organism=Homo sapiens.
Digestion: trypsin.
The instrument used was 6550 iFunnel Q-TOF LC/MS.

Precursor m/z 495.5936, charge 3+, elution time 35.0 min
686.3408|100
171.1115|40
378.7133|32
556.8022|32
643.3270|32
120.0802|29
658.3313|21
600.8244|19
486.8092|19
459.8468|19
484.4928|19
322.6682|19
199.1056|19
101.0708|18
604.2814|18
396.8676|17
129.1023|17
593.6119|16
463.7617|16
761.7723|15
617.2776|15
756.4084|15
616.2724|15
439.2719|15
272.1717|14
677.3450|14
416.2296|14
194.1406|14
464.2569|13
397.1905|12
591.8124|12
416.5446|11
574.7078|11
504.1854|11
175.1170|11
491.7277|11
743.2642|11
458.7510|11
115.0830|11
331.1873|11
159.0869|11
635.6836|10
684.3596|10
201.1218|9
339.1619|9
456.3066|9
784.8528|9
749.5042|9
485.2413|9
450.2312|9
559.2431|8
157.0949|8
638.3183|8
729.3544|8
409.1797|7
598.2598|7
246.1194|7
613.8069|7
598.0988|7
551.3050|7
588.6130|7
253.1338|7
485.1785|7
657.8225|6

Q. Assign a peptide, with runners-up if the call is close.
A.
  LGDSWGILFSHPR: 0.99

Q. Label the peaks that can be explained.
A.
| m/z | ion |
|---|---|
| 175.1170 | y1 |
| 272.1717 | y2 |
| 643.3270 | y5 |
| 756.4084 | y6 |
| 378.7133 | y6^2+ |
| 463.7617 | y8^2+ |
| 556.8022 | y9^2+ |
| 657.8225 | y11^2+ |
| 686.3408 | y12^2+ |
| 171.1115 | b2 |
| 559.2431 | b5 |
| 616.2724 | b6 |
| 729.3544 | b7 |
| 591.8124 | y10-17^2+ |
| 677.3450 | y12-18^2+ |
| 598.2598 | b6-18 |
| 120.0802 | F immonium |

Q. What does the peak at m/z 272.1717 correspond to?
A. m/z 272.1717 is y2: the last 2 residues (PR), charge 1+.

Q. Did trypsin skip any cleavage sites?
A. There are none.